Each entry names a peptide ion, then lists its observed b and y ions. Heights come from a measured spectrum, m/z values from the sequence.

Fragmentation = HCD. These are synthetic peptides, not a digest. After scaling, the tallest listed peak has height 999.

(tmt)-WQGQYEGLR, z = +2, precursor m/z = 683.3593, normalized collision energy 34
175.12 = 909 "y1"
288.20 = 30 "y2"
345.22 = 999 "y3"
416.25 = 699 "b1"
474.27 = 60 "y4"
544.31 = 360 "b2"
601.33 = 140 "b3"
637.33 = 110 "y5"
729.39 = 569 "b4"
765.39 = 80 "y6"
822.41 = 340 "y7"
892.45 = 729 "b5"
950.47 = 390 "y8"
1021.49 = 370 "b6"
1078.52 = 260 "b7"
1191.60 = 120 "b8"

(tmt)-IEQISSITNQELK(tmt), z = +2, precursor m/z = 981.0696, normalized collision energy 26
343.25 = 689 "b1"
376.28 = 999 "y1"
472.30 = 769 "b2"
489.36 = 639 "y2"
600.36 = 759 "b3"
618.40 = 260 "y3"
713.44 = 989 "b4"
746.46 = 220 "y4"
800.47 = 420 "b5"
860.50 = 300 "y5"
887.50 = 290 "b6"
961.55 = 839 "y6"
1000.59 = 480 "b7"
1074.64 = 210 "y7"
1101.64 = 260 "b8"
1161.67 = 340 "y8"
1215.68 = 150 "b9"
1248.70 = 939 "y9"
1343.74 = 160 "b10"
1361.78 = 320 "y10"
1472.78 = 390 "b11"
1489.84 = 290 "y11"
1585.86 = 290 "b12"
1618.88 = 360 "y12"

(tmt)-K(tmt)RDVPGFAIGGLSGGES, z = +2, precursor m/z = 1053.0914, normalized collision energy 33
235.09 = 40 "y2"
436.17 = 110 "y5"
587.43 = 140 "b1"
663.29 = 140 "y8"
665.41 = 490 "b8++"
721.95 = 330 "b9++"
743.53 = 60 "b2"
750.46 = 300 "b10++"
776.38 = 100 "y9"
778.97 = 679 "b11++"
835.51 = 450 "b12++"
858.56 = 999 "b3"
879.03 = 290 "b13++"
907.54 = 230 "b14++"
936.05 = 280 "b15++"
957.62 = 320 "b4"
1000.57 = 719 "b16++"
1148.56 = 250 "y13"
1247.63 = 220 "y14"
1329.80 = 110 "b8"
1442.89 = 90 "b9"

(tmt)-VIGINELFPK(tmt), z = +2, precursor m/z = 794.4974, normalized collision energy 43
329.24 = 949 "b1"
376.28 = 280 "y1"
442.32 = 270 "b2"
473.33 = 999 "y2"
499.34 = 350 "b3"
612.43 = 120 "b4"
620.40 = 130 "y3"
726.47 = 130 "b5"
733.48 = 30 "y4"
855.51 = 250 "b6"
862.52 = 10 "y5"
968.60 = 100 "b7"
976.57 = 20 "y6"
1115.67 = 30 "b8"
1146.67 = 10 "y8"

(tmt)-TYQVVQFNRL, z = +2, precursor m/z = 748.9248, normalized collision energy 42
288.20 = 50 "y2"
331.22 = 440 "b1"
402.25 = 60 "y3"
494.28 = 270 "b2"
549.31 = 80 "y4"
622.34 = 999 "b3"
677.37 = 70 "y5"
721.41 = 809 "b4"
776.44 = 170 "y6"
820.48 = 390 "b5"
875.51 = 120 "y7"
948.54 = 180 "b6"
1003.57 = 130 "y8"
1166.63 = 130 "y9"

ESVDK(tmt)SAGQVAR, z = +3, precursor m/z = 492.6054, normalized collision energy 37
175.12 = 709 "y1"
217.08 = 100 "b2"
246.16 = 80 "y2"
345.22 = 140 "y3"
473.28 = 490 "y4"
523.32 = 420 "y8++"
530.30 = 999 "y5"
580.83 = 460 "y9++"
601.34 = 549 "y6"
630.37 = 240 "y10++"
673.88 = 120 "y11++"
688.37 = 799 "y7"
1003.53 = 60 "b8"

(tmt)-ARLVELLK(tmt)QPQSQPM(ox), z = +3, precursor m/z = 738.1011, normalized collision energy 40
166.05 = 440 "y1"
229.16 = 40 "b2++"
263.11 = 999 "y2"
335.23 = 10 "b4++"
399.76 = 90 "b5++"
456.30 = 40 "b6++"
457.31 = 80 "b2"
512.84 = 30 "b7++"
669.46 = 60 "b4"
691.47 = 170 "b8++"
755.50 = 150 "b9++"
798.50 = 90 "b5"
804.02 = 20 "b10++"
868.05 = 50 "b11++"
911.59 = 60 "b6"
1024.67 = 40 "b7"

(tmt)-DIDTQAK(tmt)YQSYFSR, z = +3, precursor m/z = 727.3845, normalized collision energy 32
175.12 = 300 "y1"
262.15 = 50 "y2"
345.20 = 579 "b1"
409.22 = 40 "y3"
458.28 = 90 "b2"
572.28 = 80 "y4"
573.31 = 799 "b3"
615.86 = 420 "b7++"
654.35 = 80 "y8++"
659.31 = 90 "y5"
674.36 = 90 "b4"
689.87 = 80 "y9++"
697.39 = 190 "b8++"
753.90 = 80 "y10++"
761.42 = 300 "b9++"
787.37 = 80 "y6"
802.41 = 90 "b5"
804.42 = 989 "y11++"
804.94 = 999 "b10++"
861.94 = 110 "y12++"
873.45 = 90 "b6"
886.47 = 220 "b11++"
918.48 = 539 "y13++"
950.44 = 160 "y7"
960.00 = 120 "b12++"
1003.52 = 440 "b13++"

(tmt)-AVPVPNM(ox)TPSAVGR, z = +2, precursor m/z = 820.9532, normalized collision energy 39
175.12 = 70 "y1"
232.14 = 30 "y2"
301.21 = 999 "b1"
331.21 = 20 "y3"
400.28 = 899 "b2"
402.25 = 30 "y4"
497.33 = 80 "b3"
523.26 = 30 "y10++"
586.33 = 280 "y6"
596.40 = 260 "b4"
687.38 = 50 "y7"
807.49 = 20 "b6"
948.46 = 10 "y9"
1045.51 = 40 "y10"
1055.58 = 10 "b8"
1241.63 = 100 "y12"
1340.70 = 10 "y13"

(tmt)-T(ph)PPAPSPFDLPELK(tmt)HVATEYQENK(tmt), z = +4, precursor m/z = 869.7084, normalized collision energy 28
376.28 = 80 "y1"
411.18 = 869 "b1"
455.75 = 30 "y5++"
490.32 = 120 "y2"
619.36 = 210 "y3"
676.33 = 320 "b4"
715.40 = 270 "y14+++"
722.72 = 90 "b15+++"
724.37 = 80 "y10++"
747.42 = 210 "y4"
753.09 = 220 "y15+++"
755.74 = 250 "b16+++"
779.42 = 110 "b17+++"
813.10 = 40 "b18+++"
856.12 = 170 "b19+++"
860.41 = 240 "b6"
872.81 = 250 "y18+++"
903.00 = 90 "y11++"
910.48 = 310 "y5"
934.17 = 110 "y20+++"
953.16 = 120 "b21+++"
959.54 = 70 "y12++"
990.20 = 50 "y22+++"
996.17 = 100 "b22+++"
1022.55 = 999 "y23+++"
1072.59 = 779 "y14++"
1129.13 = 100 "y15++"
1140.57 = 100 "y7"
1186.65 = 90 "y16++"
1211.61 = 170 "y8"
1219.56 = 100 "b9"
1260.18 = 50 "y17++"
1308.71 = 80 "y18++"
1310.68 = 50 "y9"
1332.64 = 60 "b10"